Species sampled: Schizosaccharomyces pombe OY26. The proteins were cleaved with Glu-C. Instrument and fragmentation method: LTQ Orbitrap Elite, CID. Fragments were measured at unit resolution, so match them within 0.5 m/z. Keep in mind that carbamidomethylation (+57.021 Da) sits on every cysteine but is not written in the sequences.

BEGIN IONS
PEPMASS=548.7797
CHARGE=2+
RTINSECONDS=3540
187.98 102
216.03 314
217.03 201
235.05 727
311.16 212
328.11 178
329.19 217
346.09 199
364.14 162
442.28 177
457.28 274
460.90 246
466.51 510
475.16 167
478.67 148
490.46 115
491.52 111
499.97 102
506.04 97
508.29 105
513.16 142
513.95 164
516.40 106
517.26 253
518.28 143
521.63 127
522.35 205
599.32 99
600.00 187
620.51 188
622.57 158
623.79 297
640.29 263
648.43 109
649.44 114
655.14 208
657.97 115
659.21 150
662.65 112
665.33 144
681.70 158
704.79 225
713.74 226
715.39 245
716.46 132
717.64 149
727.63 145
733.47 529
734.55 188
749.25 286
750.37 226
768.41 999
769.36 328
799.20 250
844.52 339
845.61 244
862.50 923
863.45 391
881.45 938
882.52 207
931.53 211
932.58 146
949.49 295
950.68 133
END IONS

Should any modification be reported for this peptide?
The answer is no.

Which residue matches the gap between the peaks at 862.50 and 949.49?
The spacing of 86.99 matches serine (S), whose residue mass is 87.03.

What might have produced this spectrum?
NTIKYIESE (very high)

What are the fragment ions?
216.03,b(2)
235.05,y(2)
311.16,b(3)-18
329.19,b(3)
346.09,y(3)-18
364.14,y(3)
457.28,b(4)
640.29,y(5)
715.39,b(6)-18
716.46,b(6)-18 isotope
733.47,b(6)
734.55,b(6) isotope
768.41,y(6)
769.36,y(6) isotope
844.52,b(7)-18
862.50,b(7)
863.45,b(7) isotope
881.45,y(7)
882.52,y(7) isotope
931.53,b(8)-18
932.58,b(8)-18 isotope
949.49,b(8)
950.68,b(8) isotope